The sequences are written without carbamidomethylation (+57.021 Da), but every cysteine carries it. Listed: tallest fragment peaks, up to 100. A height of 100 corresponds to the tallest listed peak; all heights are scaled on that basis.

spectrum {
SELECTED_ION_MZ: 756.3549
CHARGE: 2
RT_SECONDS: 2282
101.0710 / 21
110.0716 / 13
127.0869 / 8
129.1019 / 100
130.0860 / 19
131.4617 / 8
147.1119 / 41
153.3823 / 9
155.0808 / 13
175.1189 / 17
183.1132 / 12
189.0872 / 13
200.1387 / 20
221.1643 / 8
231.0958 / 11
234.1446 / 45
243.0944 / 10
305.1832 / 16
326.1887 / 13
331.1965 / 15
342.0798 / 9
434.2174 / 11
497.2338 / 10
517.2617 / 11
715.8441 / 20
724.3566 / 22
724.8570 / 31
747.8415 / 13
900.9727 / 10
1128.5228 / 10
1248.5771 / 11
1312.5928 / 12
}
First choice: KATEQELM[Oxidation]MEASK (low, 50%) or KATEQELMM[Oxidation]EASK (very low, 35%)
Neutral mass: 1510.695 Da
Fragment annotation (best match): 101.0710 Q immonium | 129.1019 y1-H2O+ | 130.0860 y1-NH3+ | 147.1119 y1+ | 183.1132 b2-NH3+ | 200.1387 b2+ | 234.1446 y2+ | 305.1832 y3+ | 434.2174 y4+ | 724.3566 precursor-CH4SO++ | 724.8570 precursor-CH4SO++ isotope | 747.8415 precursor-NH3++ | 1248.5771 y11-CH4SO+ | 1312.5928 y11+

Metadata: Protease used: trypsin. Note that the data were acquired on Q Exactive with HCD fragmentation.